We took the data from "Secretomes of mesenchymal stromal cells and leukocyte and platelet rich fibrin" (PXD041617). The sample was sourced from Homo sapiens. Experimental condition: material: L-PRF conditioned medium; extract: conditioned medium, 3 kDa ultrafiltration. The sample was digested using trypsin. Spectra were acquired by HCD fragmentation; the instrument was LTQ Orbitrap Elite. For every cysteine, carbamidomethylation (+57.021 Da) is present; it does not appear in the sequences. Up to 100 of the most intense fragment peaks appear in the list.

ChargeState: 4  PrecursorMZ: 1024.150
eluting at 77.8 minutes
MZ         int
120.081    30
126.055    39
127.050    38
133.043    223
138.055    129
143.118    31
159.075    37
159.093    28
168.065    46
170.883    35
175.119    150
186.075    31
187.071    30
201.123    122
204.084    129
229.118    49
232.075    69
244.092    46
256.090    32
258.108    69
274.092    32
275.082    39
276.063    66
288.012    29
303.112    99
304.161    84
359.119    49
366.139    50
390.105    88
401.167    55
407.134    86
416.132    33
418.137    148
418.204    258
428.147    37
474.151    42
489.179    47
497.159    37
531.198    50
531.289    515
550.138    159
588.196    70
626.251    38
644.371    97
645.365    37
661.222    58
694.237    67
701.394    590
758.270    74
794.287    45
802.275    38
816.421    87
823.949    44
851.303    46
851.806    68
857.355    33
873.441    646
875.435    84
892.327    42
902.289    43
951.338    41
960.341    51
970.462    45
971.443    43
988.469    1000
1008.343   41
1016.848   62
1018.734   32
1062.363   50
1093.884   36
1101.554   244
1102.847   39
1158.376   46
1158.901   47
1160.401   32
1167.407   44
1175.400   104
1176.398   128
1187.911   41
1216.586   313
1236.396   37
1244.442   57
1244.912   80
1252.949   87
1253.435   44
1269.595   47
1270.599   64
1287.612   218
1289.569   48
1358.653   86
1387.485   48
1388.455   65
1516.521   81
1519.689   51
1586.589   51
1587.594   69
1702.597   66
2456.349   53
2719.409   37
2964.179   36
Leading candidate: CDNCPYNHNPDQADTDNN[Deamidated]GEGDACAADIDGDGILNER [weak]; or CDNCPYNHNPDQADTDN[Deamidated]NGEGDACAADIDGDGILNER [very weak]; or CDNCPYNHNPDQ[Deamidated]ADTDNNGEGDACAADIDGDGILNER [very weak]
From protein: Thrombospondin-1 (THBS1, P07996)
Protein positions: 774-810
Species: Homo sapiens
Observed mass: 4092.571 Da
Peak labels, assuming the first: {"a1+": 133.043, "AD-CO internal": 159.075, "y1+": 175.119, "AD internal": 187.071, "DI-CO internal": 201.123, "DI internal": 229.118, "AC internal": 232.075, "DQ internal": 244.092, "AAD internal": 258.108, "NC internal": 275.082, "b2+": 276.063, "ACA internal": 303.112, "y2+": 304.161, "N[Deamidated]GEG internal": 359.119, "b3+": 390.105, "DIDG internal": 401.167, "DACA internal": 418.137, "y3+": 418.204, "y4+": 531.289, "b4+": 550.138, "b9++": 588.196, "y5+": 644.371, "b11++": 694.237, "y6+": 701.394, "b12++": 758.270, "y7+": 816.421, "b14++": 851.303, "b14++ M+1": 851.806, "y8+": 873.441, "y9-H2O+": 970.462, "y9-NH3+": 971.443, "y9+": 988.469, "b19-NH3++": 1093.884, "y10+": 1101.554, "b9-NH3+": 1158.376, "b9+": 1175.400, "b9+ M+1": 1176.398, "y11+": 1216.586, "y12-H2O+": 1269.595, "y12-NH3+": 1270.599, "y12+": 1287.612, "y13+": 1358.653, "b11+": 1387.485, "b13+": 1586.589, "b13+ M+1": 1587.594}